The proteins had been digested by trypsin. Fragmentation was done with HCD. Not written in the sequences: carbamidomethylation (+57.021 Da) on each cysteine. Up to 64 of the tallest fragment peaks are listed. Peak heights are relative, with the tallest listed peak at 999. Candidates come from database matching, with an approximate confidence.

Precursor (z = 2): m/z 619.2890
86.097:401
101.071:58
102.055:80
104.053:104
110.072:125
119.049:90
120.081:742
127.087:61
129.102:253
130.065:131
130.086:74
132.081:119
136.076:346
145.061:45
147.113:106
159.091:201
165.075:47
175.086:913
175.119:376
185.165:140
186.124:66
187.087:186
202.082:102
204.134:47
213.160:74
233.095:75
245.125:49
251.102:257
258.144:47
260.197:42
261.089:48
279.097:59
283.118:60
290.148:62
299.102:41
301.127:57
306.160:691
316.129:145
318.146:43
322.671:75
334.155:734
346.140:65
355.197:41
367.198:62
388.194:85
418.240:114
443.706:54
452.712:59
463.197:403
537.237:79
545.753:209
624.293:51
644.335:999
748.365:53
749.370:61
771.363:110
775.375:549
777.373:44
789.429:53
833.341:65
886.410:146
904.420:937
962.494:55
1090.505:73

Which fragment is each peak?
  175.119 y1+
  290.148 y2+
  418.240 y3+
  644.335 y5+
  322.671 y5++
  775.375 y6+
  388.194 y6++
  904.420 y7+
  452.712 y7++
  1090.505 y8+
  545.753 y8++
  334.155 b2+
  463.197 b3+
  886.410 y7-H2O+
  443.706 y7-H2O++
  537.237 y8-NH3++
  306.160 a2+
  233.095 internal-EM-CO
  258.144 internal-EK
  261.089 internal-EM
  316.129 internal-WE
  355.197 internal-PEK
  102.055 immonium E
  104.053 immonium M
  120.081 immonium F
  159.091 immonium W

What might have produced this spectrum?
FWEMPEKDR
Estimated probability: 99%
Runners-up: nothing close